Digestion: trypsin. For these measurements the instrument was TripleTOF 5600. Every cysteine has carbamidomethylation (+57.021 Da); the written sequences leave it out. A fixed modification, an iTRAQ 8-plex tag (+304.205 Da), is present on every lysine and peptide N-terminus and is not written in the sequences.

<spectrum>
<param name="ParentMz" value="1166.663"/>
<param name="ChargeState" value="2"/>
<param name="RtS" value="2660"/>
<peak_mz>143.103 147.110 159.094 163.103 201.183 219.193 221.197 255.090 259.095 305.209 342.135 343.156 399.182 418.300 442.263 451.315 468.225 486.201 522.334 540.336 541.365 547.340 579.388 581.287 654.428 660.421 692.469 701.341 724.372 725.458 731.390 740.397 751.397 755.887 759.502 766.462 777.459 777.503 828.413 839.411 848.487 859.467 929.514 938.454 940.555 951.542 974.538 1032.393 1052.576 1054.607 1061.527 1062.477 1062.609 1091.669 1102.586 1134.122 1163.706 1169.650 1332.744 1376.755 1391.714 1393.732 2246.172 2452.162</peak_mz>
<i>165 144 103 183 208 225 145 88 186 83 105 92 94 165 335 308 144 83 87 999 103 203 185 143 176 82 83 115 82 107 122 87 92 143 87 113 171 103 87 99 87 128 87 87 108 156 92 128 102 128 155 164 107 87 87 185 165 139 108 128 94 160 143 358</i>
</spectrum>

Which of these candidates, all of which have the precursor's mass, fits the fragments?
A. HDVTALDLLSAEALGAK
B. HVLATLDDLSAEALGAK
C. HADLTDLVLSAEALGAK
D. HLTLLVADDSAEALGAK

The peptide is HVLATLDDLSAEALGAK (B). Matched b and y ions: 6 for A, 10 for B, 6 for C and 4 for D.

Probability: 99%
Peaks accounted for: y1 = 451.315; y3 = 579.388; y4 = 692.469; y9 = 1163.706; y11 = 1393.732; b1 = 442.263; b3 = 654.428; b4 = 725.458; b7 = 1054.607; b8 = 1169.650